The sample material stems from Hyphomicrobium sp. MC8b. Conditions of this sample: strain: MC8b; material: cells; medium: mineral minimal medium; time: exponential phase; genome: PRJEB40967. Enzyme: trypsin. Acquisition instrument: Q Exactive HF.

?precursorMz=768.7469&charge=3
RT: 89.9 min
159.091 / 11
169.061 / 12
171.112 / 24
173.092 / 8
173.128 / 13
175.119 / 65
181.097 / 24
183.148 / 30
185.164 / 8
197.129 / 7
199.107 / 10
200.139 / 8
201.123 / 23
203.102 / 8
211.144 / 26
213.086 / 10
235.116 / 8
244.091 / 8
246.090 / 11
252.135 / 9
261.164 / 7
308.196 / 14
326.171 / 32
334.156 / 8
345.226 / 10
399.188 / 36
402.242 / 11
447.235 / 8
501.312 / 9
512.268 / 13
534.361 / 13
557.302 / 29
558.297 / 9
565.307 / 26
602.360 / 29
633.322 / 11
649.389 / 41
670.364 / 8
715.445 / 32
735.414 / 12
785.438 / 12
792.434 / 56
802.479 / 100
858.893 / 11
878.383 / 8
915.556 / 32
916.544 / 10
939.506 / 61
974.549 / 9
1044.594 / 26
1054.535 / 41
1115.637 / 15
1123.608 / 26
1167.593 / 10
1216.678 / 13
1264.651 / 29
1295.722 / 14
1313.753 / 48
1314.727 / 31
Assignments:
- y1 +R, 175.119
- y4 +NLV, 501.312
- y5 +T, 602.360
- y6 +L, 715.445
- y7 +S, 802.479
- y8 +I, 915.556
- y9 +E, 1044.594
- y10 +A, 1115.637
- y11 +T, 1216.678
- y12 +P, 1313.753
- b2 +TT, 203.102
- y7-NH3, 785.438
- y12-H2O, 1295.722
- int PTAE, 399.188
- int FWL, 447.235
- int PTAEI, 512.268
- W immonium, 159.091
Suggested sequence: TTNDFWLLPTAEISLTNLVR, 99%
Modifications: none
Mass error: +1.2 ppm
Bonds covered: 11 of 19
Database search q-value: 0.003
Protein: Serine--tRNA ligase (serS, N0BAL1)
Observed mass: 2303.219 Da
Order taken from the database: N3-L8, N17-V19